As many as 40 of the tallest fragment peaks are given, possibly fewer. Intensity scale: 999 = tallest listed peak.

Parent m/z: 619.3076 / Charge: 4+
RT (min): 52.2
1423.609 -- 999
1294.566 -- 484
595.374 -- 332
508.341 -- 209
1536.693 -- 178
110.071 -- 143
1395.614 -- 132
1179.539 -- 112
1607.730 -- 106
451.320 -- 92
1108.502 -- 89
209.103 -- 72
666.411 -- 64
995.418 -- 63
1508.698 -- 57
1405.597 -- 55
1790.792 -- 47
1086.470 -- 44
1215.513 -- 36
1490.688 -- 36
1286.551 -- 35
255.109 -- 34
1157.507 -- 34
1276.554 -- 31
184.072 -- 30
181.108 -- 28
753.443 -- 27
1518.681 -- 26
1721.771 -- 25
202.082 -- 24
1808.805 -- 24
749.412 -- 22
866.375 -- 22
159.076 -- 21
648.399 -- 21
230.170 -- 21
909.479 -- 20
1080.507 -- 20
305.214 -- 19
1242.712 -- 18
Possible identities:
- HAEQERDELADEIANSASGK[+304.2071] (99%)
Modified residues: a TMTpro tag on K20
Error: +0.3 ppm
Bond coverage: 14 of 19
Protein match: Myosin-10 (Myh10, Q9JLT0)
Protein positions: 1705-1724
Species: Rattus norvegicus
Peak identities: b(12) = 1423.609 | b(11) = 1294.566 | y(3) = 595.374 | y(2) = 508.341 | b(13) = 1536.693 | imm(H) = 110.071 | a(12) = 1395.614 | b(10) = 1179.539 | b(14) = 1607.730 | y(1) = 451.320 | b(9) = 1108.502 | b(2) = 209.103 | y(4) = 666.411 | b(8) = 995.418 | a(13) = 1508.698 | b(12)-H2O = 1405.597 | b(16)-H2O = 1790.792 | b(11)-H2O = 1276.554 | NS-H2O internal = 184.072 | a(2) = 181.108 | y(5) = 753.443 | b(13)-H2O = 1518.681 | b(15) = 1721.771 | NS internal = 202.082 | b(16) = 1808.805 | b(7) = 866.375 | SA internal = 159.076 | y(4)-H2O = 648.399 | a(9) = 1080.507 | intact tag = 305.214

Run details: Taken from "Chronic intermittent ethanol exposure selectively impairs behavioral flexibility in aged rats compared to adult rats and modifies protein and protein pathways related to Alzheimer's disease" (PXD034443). Organism: Rattus norvegicus. The sample: material: hippocampus; time: young adult (8 weeks old at start); tmt mix: ethanol gavage and water gavage rats; fraction: 1. The peptides come from proteins digested with trypsin. The experiment used Q Exactive HF as its mass spectrometer.